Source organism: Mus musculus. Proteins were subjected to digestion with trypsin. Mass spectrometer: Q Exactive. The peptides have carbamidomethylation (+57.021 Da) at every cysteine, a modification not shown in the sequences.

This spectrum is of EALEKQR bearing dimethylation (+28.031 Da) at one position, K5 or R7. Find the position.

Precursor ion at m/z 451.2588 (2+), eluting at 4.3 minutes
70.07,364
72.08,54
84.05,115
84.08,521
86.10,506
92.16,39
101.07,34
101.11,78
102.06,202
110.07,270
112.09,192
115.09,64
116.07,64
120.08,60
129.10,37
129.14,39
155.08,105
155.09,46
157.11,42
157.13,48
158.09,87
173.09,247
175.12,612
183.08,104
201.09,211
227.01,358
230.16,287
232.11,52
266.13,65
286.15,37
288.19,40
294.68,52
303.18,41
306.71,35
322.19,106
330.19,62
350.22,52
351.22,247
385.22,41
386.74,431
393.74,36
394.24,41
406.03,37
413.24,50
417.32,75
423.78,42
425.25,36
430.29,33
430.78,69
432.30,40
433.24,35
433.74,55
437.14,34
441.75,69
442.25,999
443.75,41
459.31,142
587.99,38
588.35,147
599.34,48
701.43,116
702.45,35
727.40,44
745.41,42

Result: site K5, EALEK(+28.03)QR. Modification at K5 explains y1+ at 175.12, b5+ at 599.34 and b6+ at 727.40; modification at R7 does not.

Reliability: 0.90
Assignments: 175.12 = y1+, 459.31 = y3+, 588.35 = y4+, 294.68 = y4++, 701.43 = y5+, 351.22 = y5++, 386.74 = y6++, 201.09 = b2+, 599.34 = b5+, 727.40 = b6+, 157.11 = y1-H2O+, 158.09 = y1-NH3+, 286.15 = y2-NH3+, 183.08 = b2-H2O+, 102.06 = a1+, 173.09 = a2+, 442.25 = parent-H2O++, 84.05 = imm. E-H2O, 86.10 = imm. L/I, 101.07 = imm. Q, 112.09 = imm. R-NH3